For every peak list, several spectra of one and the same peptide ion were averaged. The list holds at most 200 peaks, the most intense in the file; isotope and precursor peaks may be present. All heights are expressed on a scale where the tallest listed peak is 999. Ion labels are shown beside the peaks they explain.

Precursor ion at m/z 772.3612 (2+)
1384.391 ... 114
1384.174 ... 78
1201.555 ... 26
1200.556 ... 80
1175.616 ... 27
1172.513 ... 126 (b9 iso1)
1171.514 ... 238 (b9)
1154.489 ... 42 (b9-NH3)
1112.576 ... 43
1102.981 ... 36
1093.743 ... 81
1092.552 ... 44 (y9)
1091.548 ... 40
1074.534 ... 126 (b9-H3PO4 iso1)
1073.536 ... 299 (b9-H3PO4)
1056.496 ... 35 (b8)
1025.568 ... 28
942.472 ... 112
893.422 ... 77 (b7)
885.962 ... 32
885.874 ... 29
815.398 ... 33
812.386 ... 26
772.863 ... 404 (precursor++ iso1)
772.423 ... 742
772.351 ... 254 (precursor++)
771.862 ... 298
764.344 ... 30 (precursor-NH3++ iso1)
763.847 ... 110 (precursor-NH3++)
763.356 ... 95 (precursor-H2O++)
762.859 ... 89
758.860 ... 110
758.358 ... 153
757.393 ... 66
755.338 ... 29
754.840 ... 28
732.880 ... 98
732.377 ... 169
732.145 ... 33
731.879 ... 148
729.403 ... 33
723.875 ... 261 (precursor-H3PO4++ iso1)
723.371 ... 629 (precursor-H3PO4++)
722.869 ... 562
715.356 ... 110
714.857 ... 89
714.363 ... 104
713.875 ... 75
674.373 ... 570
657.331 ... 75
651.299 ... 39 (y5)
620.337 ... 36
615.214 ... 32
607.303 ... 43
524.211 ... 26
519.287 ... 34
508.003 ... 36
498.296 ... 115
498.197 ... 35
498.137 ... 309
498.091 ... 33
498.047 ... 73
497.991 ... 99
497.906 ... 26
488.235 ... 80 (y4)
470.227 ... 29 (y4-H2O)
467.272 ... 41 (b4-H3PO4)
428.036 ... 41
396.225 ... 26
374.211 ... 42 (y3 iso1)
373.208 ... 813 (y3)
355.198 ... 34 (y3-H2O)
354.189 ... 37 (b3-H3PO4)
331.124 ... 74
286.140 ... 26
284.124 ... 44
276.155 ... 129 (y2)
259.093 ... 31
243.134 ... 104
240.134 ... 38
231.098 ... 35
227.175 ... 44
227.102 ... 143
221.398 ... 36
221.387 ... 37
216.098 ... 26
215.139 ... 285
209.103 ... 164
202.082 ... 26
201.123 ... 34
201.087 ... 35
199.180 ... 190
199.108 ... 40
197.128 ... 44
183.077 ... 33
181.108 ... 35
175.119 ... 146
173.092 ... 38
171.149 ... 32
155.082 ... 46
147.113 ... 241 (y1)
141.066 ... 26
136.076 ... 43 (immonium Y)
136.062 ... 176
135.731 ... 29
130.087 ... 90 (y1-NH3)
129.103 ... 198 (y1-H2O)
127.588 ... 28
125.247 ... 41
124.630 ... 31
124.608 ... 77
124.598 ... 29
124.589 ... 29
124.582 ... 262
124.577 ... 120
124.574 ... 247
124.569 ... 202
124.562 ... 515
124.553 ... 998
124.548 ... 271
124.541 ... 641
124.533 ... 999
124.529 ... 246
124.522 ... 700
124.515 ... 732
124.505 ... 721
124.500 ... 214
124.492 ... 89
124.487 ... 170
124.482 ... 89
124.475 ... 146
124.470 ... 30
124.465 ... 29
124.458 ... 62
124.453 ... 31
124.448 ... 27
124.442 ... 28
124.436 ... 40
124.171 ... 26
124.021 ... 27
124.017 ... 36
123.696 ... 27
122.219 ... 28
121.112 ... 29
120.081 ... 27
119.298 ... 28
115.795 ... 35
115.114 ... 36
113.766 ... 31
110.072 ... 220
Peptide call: NRT(+79.97)ISQLYDPEK (prob. 95%)
Modified residues: phosphorylation on T3 | Calculated monoisotopic mass: 1542.7079 Da | Explained intensity: 23% | Source protein: Methionine--tRNA ligase (metG, P00959) | Position in protein: 122-133 | Taxon: Escherichia coli

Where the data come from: Taxonomy: Escherichia coli. Ions fragmented via HCD.